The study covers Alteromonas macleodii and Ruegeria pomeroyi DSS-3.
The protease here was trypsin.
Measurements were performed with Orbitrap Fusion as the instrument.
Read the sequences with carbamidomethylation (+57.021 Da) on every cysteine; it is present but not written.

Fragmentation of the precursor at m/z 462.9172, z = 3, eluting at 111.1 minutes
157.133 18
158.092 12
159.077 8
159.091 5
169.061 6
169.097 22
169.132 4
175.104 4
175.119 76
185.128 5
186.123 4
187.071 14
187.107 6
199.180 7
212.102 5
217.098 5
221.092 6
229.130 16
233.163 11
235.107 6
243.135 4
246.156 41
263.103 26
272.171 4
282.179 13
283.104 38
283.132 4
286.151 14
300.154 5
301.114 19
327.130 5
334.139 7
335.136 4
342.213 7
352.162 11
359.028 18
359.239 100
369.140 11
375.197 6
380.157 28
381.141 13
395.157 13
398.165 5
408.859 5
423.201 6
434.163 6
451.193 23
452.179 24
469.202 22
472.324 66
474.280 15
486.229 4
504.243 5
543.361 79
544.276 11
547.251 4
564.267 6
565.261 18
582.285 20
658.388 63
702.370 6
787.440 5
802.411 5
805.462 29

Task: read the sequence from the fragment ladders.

Neutral mass 1385.730 Da (precursor m/z 462.9172, 3+).

Start at 19.018 (water plus a proton) and follow the y series from the C-terminus:
y1 175.119: +156.101 = R
y2 246.156: +71.037 = A
y3 359.239: +113.083 = L/I
y4 472.324: +113.085 = L/I
y5 543.361: +71.037 = A
y6 658.388: +115.027 = D
y7 805.462: +147.074 = F
Last y -> MH+ (whole peptide): 581.28 = an unassigned stretch

b series, N-terminal end first, starting from the mass of a proton (1.007):
b? 187.071: +186.064 = a gap that could be W, or A + D, or E + G
b? 301.114: +114.043 = N
b? 398.165: +97.051 = P
b? 469.202: +71.037 = A
b? 582.285: +113.083 = L/I

What the steps support is <gap 186.064>NPALFDALLAR; they leave the rest open. L is written for L/I.

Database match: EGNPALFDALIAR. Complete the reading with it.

Gap 186.064 -> EG (186.064)
Calculated mass 1385.730 Da; observed 1385.730 Da.

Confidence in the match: almost certain
Peaks accounted for: 157.133 int(AL-CO) | 158.092 y1-NH3 | 159.077 a2 | 169.061 b2-H2O | 169.097 int(PA) | 175.119 y1 | 185.128 int(AL) | 187.071 b2 | 212.102 int(NP) | 229.130 y2-NH3 | 235.107 int(FD-CO) | 246.156 y2 | 263.103 int(FD) | 282.179 int(PAL) | 283.104 b3-H2O | 300.154 int(DAL) | 301.114 b3 | 334.139 int(FDA) | 342.213 y3-NH3 | 359.239 y3 | 380.157 b4-H2O | 381.141 b4-NH3 | 398.165 b4 | 451.193 b5-H2O | 452.179 b5-NH3 | 469.202 b5 | 472.324 y4 | 543.361 y5 | 544.276 int(PALFD) | 565.261 b6-NH3 | 582.285 b6 | 658.388 y6 | 787.440 y7-H2O | 805.462 y7